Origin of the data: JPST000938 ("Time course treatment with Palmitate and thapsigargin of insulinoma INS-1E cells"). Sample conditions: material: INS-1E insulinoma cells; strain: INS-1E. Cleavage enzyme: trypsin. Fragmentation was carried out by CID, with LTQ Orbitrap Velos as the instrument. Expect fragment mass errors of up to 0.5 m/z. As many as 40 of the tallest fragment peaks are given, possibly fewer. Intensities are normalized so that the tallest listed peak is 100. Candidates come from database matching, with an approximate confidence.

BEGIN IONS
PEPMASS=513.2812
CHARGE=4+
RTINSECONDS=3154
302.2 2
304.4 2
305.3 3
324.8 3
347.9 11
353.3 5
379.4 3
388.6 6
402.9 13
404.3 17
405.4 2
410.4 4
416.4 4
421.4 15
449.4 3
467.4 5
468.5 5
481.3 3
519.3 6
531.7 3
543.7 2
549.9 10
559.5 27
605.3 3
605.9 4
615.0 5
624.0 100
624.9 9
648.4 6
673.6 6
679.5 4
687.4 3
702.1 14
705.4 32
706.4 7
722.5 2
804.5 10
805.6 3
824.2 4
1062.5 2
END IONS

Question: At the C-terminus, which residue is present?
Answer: Arginine, i.e. R.

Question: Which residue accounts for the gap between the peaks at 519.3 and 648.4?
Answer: Delta = 129.1; match: glutamate (E) (residue mass 129.0).

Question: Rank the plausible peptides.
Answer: [iTRAQ8plex]-VDEGVEEFFSK[iTRAQ8plex]R
Estimated confidence: secure, 99%
Also possible: nothing close

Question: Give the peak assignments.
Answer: 304.4 y2^2, 347.9 y3^2, 421.4 y4^2, 559.5 y6^2, 624.0 y7^2, 673.6 y8^2, 702.1 y9^2, 824.2 y11^2, 549.9 y11^3, 404.3 b1, 519.3 b2, 648.4 b3, 705.4 b4, 804.5 b5, 402.9 b5^2, 467.4 b6^2, 1062.5 b7, 605.3 b8^2, 722.5 b10^2, 687.4 b4-H2O, 405.4 b1 M+1, 706.4 b4 M+1, 805.6 b5 M+1

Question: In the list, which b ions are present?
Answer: b1, b2, b3, b4, b5, b6, b7, b8 and b10.

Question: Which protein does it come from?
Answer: Capping protein regulator and myosin 1 linker 2 (Carmil2, A0A8I6AF10, Rattus norvegicus), residues 1016 to 1027 (shared; other genes: 1).

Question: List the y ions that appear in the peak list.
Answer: y2, y3, y4, y6, y7, y8, y9 and y11.